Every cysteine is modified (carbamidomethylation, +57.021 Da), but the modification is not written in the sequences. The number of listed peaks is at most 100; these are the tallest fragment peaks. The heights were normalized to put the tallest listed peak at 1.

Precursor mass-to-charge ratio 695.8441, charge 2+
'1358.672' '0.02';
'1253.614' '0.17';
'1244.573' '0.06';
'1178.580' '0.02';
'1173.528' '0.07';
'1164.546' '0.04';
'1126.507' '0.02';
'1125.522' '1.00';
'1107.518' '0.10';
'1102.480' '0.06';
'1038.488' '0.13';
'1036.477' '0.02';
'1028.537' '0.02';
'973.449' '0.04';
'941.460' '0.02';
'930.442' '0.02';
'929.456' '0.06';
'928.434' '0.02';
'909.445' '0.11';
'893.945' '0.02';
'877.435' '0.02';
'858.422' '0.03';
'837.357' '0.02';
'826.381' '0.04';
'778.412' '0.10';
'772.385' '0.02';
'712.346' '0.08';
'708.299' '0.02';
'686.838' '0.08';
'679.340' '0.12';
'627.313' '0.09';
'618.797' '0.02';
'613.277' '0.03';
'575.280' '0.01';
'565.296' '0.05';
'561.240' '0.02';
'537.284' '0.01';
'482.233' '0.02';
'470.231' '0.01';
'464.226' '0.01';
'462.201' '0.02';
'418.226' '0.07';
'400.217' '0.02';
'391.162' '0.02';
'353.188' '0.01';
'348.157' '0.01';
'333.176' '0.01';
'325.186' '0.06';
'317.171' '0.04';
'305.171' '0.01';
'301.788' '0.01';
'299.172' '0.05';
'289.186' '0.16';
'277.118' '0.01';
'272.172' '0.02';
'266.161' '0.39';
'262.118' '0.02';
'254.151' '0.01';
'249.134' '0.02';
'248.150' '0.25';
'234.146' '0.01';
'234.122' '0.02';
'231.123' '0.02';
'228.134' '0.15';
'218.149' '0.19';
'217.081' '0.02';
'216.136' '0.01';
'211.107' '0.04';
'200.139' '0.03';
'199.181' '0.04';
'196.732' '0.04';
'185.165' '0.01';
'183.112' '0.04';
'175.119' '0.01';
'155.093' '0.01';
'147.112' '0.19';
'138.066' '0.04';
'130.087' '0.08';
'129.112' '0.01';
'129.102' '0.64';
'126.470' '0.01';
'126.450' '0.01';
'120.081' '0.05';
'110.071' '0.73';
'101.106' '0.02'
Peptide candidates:
#1 HKSEMVNFEAAK	almost certain
PTMs: none
Calculated mass: 1389.6711 Da
Mass error: +1.8 ppm
Share of listed intensity explained: 83%
Measured neutral mass: 1389.674 Da
Fragment annotation: 101.106 imm K, 110.071 imm H, 120.081 imm F, 129.102 y1-H2O, 130.087 y1-NH3, 147.112 y1, 200.139 y2-H2O, 216.136 internal KS, 217.081 internal SE, 218.149 y2, 234.122 internal NF-CO, 248.150 b2-H2O, 249.134 b2-NH3, 262.118 internal NF, 266.161 b2, 277.118 internal FE, 289.186 y3, 348.157 b6-NH3++, 353.188 b3, 391.162 internal NFE, 400.217 y4-H2O, 418.226 y4, 464.226 b4-H2O, 482.233 b4, 565.296 y5, 613.277 b5, 618.797 y11-NH3++, 627.313 y11++, 679.340 y6, 686.838 precursor-H2O++, 712.346 b6, 778.412 y7, 826.381 b7, 909.445 y8, 973.449 b8, 1038.488 y9, 1102.480 b9, 1107.518 y10-H2O, 1125.522 y10, 1173.528 b10, 1244.573 b11, 1253.614 y11
Apparently also in the isolation window: LNAAGDAISDKVSENKHDAK (3+), giving 228.134 b2, 299.172 b3, 333.176 y3, 470.231 y4, 928.434 b10

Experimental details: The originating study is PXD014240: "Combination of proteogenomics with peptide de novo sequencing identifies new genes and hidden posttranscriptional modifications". Sample origin: Sordaria macrospora. The protease here was trypsin.